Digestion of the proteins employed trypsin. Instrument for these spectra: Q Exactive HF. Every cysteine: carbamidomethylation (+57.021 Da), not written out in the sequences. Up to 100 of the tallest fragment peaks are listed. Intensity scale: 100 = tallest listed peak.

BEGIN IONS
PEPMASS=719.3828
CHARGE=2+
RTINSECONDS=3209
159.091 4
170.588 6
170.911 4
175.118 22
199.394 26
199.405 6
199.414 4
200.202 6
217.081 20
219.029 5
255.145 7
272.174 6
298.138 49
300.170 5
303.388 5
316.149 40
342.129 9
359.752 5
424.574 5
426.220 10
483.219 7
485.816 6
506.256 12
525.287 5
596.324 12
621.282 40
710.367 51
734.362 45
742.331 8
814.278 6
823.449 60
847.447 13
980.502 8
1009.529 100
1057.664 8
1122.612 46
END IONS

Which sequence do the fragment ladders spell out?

For precursor m/z 719.3828 and charge 2+: neutral mass 1436.751 Da.

Stepping through the y ions from the C-terminus, beginning from water plus a proton (19.018):
y1 175.118: +156.100 = R
y3 426.220: +251.102 = tentatively H + N, order unknown
y4 525.287: +99.067 = V
y5 596.324: +71.037 = A
y6 710.367: +114.043 = N
y7 823.449: +113.082 = L/I
y8 1009.529: +186.080 = W
y9 1122.612: +113.083 = L/I
Delta mass, final y ion to intact peptide (MH+): 315.15 = residues left unassigned

Here is the b series, read from the N-terminus and starting from a proton (1.007):
b2 217.081: +216.074 = tentatively D + T, or E + S, order unknown
b3 316.149: +99.068 = V

These singly charged ions give only part of the sequence: <gap 216.074>VLWLNAV<gap 251.102>R. Each L may be isoleucine.

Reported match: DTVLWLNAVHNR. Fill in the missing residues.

- DT: calculated 216.075, observed 216.074
- HN: calculated 251.102, observed 251.102
The peptide's calculated mass is 1436.752 Da.

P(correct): 0.99
Interpreted peaks:
1009.53  y8
823.45  y7
710.37  y6
298.14  b3-H2O
1122.61  y9
316.15  b3
175.12  y1
217.08  b2
596.32  y5
426.22  y3
272.17  internal LW-CO
525.29  y4
300.17  internal LW
159.09  Imm-W
Apparently also in the isolation window: VKYYPEDPSTELIDETTR, 3+, precursor 719.35. Ions: y4 506.26, y5 621.28, y6 734.36, y7 847.45